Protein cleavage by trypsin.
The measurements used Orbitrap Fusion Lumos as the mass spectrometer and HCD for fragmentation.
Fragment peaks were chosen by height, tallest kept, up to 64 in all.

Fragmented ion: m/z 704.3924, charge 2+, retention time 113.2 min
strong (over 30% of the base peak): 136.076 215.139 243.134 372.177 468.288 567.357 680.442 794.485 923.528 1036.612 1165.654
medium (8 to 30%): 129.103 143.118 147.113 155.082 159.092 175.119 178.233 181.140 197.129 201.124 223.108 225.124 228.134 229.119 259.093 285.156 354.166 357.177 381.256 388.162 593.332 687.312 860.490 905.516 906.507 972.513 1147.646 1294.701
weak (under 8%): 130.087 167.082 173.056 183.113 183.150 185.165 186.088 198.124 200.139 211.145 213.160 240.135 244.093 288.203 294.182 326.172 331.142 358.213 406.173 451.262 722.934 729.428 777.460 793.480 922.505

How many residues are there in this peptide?
12 residues long.

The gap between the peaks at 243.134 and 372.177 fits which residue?
A residue mass of 129.043, that of glutamate (E), matches the observed gap of 129.043.

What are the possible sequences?
LEELENLVSSLR(+6)
Estimated probability: 99%

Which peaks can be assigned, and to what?
181.140 = y1 | 381.256 = y3 | 468.288 = y4 | 567.357 = y5 | 680.442 = y6 | 794.485 = y7 | 923.528 = y8 | 1036.612 = y9 | 1165.654 = y10 | 1294.701 = y11 | 243.134 = b2 | 372.177 = b3 | 451.262 = y4-NH3 | 777.460 = y7-NH3 | 905.516 = y8-H2O | 906.507 = y8-NH3 | 1147.646 = y10-H2O | 225.124 = b2-H2O | 354.166 = b3-H2O | 215.139 = a2 | 183.113 = internal SL-H2O | 185.165 = internal LV-CO | 200.139 = internal NL-CO | 201.124 = internal SL | 213.160 = internal LV | 228.134 = internal NL | 244.093 = internal EN | 259.093 = internal EE | 357.177 = internal LEN

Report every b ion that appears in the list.
b2 and b3.

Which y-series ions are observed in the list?
y1, y3, y4, y5, y6, y7, y8, y9, y10 and y11.

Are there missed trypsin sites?
No site was missed.

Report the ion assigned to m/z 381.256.
The peak at m/z 381.256 comes from y3, that is, the last 3 residues (SLR), charge 1+.